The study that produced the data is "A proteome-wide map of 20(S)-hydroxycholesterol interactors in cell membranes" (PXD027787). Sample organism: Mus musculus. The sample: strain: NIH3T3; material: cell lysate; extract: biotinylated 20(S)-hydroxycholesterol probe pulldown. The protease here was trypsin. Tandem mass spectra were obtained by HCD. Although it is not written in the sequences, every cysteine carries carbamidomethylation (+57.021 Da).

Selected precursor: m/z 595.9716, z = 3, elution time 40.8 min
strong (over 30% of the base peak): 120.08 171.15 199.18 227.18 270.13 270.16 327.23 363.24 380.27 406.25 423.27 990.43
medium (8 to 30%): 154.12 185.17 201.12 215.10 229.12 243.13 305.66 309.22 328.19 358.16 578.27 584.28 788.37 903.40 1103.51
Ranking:
* LLVDLELSDGFENGHK: 90%
Share of listed intensity explained: 34%
Bond coverage: 6 of 15
Protein: Torsin-1A-interacting protein 2 (Tor1aip2, Q8BYU6)
Residues: 377-392
Peak assignments: 120.08 (F immonium) | 199.18 (a2) | 227.18 (b2) | 328.19 (internal LVD) | 358.16 (internal DLE) | 584.28 (y5) | 788.37 (y7) | 903.40 (y8) | 990.43 (y9) | 1103.51 (y10)